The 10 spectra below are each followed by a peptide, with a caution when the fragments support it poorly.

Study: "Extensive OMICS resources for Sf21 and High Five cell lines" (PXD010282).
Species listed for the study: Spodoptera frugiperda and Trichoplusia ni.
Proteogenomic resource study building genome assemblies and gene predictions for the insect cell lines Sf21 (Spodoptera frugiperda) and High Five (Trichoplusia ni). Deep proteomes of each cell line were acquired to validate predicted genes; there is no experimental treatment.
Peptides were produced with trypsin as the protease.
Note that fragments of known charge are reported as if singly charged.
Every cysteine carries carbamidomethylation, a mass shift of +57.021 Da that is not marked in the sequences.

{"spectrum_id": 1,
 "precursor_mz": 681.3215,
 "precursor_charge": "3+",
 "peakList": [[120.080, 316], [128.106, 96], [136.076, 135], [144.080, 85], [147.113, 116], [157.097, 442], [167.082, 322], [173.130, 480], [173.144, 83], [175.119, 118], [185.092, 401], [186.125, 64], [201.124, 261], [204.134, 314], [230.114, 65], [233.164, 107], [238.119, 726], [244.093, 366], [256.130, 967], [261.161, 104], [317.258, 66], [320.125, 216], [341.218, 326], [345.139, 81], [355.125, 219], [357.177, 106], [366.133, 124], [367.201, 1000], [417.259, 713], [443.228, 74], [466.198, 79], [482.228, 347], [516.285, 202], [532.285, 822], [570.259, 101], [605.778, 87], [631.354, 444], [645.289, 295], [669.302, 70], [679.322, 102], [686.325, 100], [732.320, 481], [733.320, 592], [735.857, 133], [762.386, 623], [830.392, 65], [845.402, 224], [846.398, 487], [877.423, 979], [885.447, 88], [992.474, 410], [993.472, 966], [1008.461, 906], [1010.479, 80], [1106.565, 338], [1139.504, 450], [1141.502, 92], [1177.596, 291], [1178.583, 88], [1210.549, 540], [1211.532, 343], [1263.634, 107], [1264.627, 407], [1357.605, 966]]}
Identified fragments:
877.423,y7
1357.605,y11
1008.461,y8
532.285,y4
417.259,y3
762.386,y6
1210.549,y10
173.130,a2
1139.504,y9
631.354,y5
120.080,immonium F
201.124,b2
735.857,y12²⁺
175.119,y1
357.177,internal DQL
570.259,y9²⁺
885.447,b8-H2O
605.778,y10²⁺
345.139,internal TQD
Best candidate: VTQDQLFAMMDMVN[+0.9840]NKR
Probability: 98%
Alternatives: none found
Formula: C85H140N24O28S3
Precursor mass error: -0.2 ppm
Species: Trichoplusia ni
Observed mass: 2040.943 Da

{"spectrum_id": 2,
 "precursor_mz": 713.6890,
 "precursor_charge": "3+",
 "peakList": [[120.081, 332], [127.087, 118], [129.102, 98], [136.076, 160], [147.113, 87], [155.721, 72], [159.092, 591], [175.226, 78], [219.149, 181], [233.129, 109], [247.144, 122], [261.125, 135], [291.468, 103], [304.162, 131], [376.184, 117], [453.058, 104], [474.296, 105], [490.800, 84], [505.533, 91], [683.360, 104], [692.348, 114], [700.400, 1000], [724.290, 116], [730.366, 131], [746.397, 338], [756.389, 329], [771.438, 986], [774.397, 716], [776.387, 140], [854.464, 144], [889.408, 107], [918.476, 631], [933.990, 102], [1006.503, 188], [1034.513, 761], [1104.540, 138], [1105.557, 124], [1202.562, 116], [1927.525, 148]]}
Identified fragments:
700.400,y6
771.438,y7
1034.513,b9
774.397,b7
918.476,y8
159.092,immonium W
746.397,a7
756.389,b7-H2O
136.076,immonium Y
1104.540,y9
261.125,internal PY
233.129,internal PY-CO
Best candidate: RQTMVGTPYWM[+15.9949]APEVVTR as its M+1 isotope
Probability: 90%
Alternatives: none found
Formula: C94H148N26O27S2
Observed mass: 2138.045 Da (M+1 peak)

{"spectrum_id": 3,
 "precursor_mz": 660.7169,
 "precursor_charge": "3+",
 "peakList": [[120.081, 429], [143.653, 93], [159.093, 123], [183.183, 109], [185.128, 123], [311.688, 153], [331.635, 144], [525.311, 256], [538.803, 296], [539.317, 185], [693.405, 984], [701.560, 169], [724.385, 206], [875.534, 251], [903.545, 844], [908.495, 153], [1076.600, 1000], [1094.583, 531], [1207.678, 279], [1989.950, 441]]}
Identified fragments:
1076.600,y10
693.405,b7
903.545,b9
538.803,y10²⁺
525.311,b5
724.385,y6
311.688,b6²⁺
908.495,y8
185.128,internal AL
Best candidate: LRSPAPAPLPAALLEAYTK as its M+1 isotope
Probability: 90%
Alternatives: none found
Formula: C92H151N23O25
Species: Trichoplusia ni
Observed mass: 1979.129 Da (M+1 peak)

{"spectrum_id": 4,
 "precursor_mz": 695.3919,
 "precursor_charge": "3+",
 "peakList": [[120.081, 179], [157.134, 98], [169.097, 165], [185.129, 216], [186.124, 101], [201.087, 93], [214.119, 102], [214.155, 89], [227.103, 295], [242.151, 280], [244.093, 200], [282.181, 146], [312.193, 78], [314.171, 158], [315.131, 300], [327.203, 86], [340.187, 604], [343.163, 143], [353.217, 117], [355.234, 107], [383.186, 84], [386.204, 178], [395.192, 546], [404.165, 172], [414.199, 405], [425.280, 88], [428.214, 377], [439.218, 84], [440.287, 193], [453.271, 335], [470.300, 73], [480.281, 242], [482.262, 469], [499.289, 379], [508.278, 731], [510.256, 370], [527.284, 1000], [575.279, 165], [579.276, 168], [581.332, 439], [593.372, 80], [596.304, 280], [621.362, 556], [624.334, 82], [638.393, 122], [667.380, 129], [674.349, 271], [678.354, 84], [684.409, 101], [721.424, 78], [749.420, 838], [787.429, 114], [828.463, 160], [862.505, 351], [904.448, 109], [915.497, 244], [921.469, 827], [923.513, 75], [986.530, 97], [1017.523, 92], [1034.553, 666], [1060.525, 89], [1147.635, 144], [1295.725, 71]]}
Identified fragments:
453.271,b8-H2O²⁺
674.349,y6
575.279,y5
282.181,b5-NH3²⁺
787.429,y7
1060.525,y10
678.354,y13-H2O²⁺
1295.725,b12
Best candidate: KLPQIETIVSDAIVEAEAR as its M+2 isotope
Probability: 35%
Alternatives: TSRPPRPPPRVNVAQSPAR as its M+1 isotope 15%; anything else 50%
Observed mass: 2083.154 Da (M+2 peak)

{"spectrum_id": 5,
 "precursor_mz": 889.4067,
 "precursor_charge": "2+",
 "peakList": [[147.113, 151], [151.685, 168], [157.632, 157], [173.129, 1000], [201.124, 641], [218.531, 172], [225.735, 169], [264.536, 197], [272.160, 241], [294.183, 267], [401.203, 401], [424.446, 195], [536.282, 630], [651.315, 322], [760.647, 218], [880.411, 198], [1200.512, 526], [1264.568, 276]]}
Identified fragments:
173.129,a2
201.124,b2
536.282,y5
401.203,b4
651.315,y6
294.183,y2
272.160,b3
880.411,prec-H2O²⁺
147.113,y1
Best candidate: TVAEIEEHM[+15.9949]AN[+0.9840]GANFK
Probability: 70%
Alternatives: anything else 30%
Observed mass: 1776.799 Da

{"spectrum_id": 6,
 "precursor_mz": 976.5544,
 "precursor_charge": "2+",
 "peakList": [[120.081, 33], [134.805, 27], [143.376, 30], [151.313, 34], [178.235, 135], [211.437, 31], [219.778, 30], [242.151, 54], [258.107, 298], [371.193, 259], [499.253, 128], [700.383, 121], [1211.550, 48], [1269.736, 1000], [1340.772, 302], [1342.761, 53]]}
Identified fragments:
1269.736,y11
1340.772,y12
258.107,b2
371.193,b3
499.253,b4
700.383,y6
242.151,internal IQ
120.081,immonium F
Best candidate: [+43.0058]-DVIQIAPFVLLPSPFPR
Probability: 40%
Alternatives: anything else 60%
Observed mass: 1951.094 Da

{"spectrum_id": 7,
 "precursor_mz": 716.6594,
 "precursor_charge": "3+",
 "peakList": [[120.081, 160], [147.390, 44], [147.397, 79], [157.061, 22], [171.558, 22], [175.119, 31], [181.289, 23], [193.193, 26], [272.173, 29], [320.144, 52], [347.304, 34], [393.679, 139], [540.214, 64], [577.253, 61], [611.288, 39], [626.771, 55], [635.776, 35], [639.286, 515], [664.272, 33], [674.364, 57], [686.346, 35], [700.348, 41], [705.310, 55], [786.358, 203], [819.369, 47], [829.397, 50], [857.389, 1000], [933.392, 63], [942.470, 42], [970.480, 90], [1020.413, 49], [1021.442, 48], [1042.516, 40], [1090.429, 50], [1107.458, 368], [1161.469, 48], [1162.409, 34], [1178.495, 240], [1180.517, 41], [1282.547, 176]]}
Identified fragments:
857.389,b8
639.286,b6
1107.458,y10
1178.495,y11
786.358,b7
120.081,immonium F
393.679,b7²⁺
970.480,b9
540.214,b5
933.392,y8
577.253,y5
705.310,y6
320.144,b6²⁺
829.397,a8
1090.429,y10-NH3
1020.413,y9
1161.469,y11-NH3
611.288,a6
175.119,y1
Best candidate: RN[-17.0265]GDNVFAIASSNNQCQGGR
Probability: 35%
Alternatives: RNGDN[-17.0265]VFAIASSNNQCQGGR 35%; anything else 30%
Observed mass: 2146.956 Da

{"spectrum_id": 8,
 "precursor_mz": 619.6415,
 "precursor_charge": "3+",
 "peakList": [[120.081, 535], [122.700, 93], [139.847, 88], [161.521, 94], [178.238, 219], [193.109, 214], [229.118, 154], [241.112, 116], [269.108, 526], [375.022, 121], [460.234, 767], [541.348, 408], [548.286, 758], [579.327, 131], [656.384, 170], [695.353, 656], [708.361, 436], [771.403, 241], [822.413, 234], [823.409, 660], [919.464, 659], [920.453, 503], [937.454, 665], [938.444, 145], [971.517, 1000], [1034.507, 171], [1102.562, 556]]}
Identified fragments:
460.234,y7²⁺
548.286,b4
937.454,b7
823.409,b6
919.464,y7
695.353,b5
120.081,immonium F
708.361,y5
822.413,y6
1034.507,b8
579.327,y4
Best candidate: DRYIFQNPNEEFRK as its M+1 isotope
Probability: 99%
Alternatives: none found
Formula: C83H122N24O25
Observed mass: 1855.903 Da (M+1 peak)

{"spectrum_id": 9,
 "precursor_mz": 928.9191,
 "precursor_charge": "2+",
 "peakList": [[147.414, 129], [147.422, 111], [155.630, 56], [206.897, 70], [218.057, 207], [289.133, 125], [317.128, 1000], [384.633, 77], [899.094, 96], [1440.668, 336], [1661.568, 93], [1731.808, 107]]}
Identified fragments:
317.128,b3
1440.668,y13
218.057,b2
289.133,a3
Best candidate: CGVVPSYDMTAEAAWAK as its M+1 isotope
Probability: 60%
Alternatives: anything else 40%
Observed mass: 1855.824 Da (M+1 peak)

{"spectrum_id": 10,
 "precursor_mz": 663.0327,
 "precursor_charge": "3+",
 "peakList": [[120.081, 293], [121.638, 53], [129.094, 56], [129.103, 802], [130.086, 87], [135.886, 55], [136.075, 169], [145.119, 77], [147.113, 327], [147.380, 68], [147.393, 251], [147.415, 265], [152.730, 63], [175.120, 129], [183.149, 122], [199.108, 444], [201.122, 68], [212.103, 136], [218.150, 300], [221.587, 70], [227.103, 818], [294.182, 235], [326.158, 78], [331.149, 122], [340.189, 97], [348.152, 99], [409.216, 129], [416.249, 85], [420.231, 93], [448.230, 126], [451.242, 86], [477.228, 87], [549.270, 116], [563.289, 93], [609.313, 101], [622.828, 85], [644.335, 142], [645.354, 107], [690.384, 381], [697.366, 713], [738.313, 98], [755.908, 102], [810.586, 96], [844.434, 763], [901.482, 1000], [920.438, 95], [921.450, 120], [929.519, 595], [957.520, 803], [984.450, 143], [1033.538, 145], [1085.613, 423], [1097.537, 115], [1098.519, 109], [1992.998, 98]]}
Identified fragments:
901.482,y8
957.520,b8
129.103,y1-H2O
844.434,b7
697.366,b6
929.519,a8
1085.613,b9
690.384,y6
147.113,y1
120.081,immonium F
294.182,y2
212.103,internal PN
130.086,y1-NH3
451.242,y8²⁺
Best candidate: RPNTLDFIKPNPDIAFK as its M+1 isotope
Probability: 90%
Alternatives: none found
Formula: C92H144N24O25
Observed mass: 1986.076 Da (M+1 peak)